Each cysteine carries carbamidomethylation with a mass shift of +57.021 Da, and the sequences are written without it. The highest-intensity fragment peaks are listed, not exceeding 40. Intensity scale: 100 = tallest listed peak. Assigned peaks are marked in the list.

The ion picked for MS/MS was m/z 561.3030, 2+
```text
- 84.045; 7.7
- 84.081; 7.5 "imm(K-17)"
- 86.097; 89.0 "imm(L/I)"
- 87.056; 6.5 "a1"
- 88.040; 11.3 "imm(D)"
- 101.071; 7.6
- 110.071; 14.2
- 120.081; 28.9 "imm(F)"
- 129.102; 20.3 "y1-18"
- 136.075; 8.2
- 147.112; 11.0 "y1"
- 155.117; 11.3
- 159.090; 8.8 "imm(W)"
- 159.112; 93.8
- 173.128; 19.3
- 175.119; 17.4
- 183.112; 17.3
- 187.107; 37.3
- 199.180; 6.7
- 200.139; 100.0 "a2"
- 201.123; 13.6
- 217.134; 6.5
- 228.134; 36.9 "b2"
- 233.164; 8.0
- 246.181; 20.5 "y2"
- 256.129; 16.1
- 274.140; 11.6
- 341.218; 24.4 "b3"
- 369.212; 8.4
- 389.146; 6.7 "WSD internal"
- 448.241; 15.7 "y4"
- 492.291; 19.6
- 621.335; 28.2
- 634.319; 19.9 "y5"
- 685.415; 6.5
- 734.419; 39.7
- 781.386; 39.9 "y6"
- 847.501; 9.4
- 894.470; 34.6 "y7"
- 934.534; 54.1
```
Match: NLLFWSDVK
Estimated probability: 0.99
Modifications: none
Error: -0.2 ppm
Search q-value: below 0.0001
From protein: EGF-like domain-containing protein (A0A7M7PZD4)
Protein positions: 463-471
Species: Nasonia vitripennis
Precursor neutral mass: 1120.591 Da
Order taken from the database: N1-L2, S6-D7

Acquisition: Material from Nasonia vitripennis was analysed. Protein digestion was performed with trypsin. Instrument used: Q Exactive HF.